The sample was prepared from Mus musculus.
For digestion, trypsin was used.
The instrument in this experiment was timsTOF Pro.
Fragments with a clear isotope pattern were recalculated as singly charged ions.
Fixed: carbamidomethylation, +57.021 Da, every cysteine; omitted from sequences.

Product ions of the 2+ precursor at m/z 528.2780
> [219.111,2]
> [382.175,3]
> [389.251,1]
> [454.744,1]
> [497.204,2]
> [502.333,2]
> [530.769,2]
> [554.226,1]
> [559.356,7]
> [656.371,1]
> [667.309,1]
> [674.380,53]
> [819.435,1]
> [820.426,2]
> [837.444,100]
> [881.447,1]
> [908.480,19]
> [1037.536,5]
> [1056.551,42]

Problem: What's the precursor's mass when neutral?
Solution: 1054.541 Da, the result of (m/z minus 1.00728) times 2.

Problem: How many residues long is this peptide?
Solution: Peptide length = 8 residues.

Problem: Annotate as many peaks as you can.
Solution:
219.111 → b2
382.175 → b3
389.251 → y2
454.744 → y7++
497.204 → b4
502.333 → y3
554.226 → b5
559.356 → y4
656.371 → y5-H2O
667.309 → b6
674.380 → y5
819.435 → y6-H2O
820.426 → y6-NH3
837.444 → y6
881.447 → b7
908.480 → y7

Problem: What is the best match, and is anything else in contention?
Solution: FAYDGLK[hydroxyisobutyryl]R
Confidence: strong

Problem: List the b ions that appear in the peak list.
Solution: b2, b3, b4, b5, b6 and b7.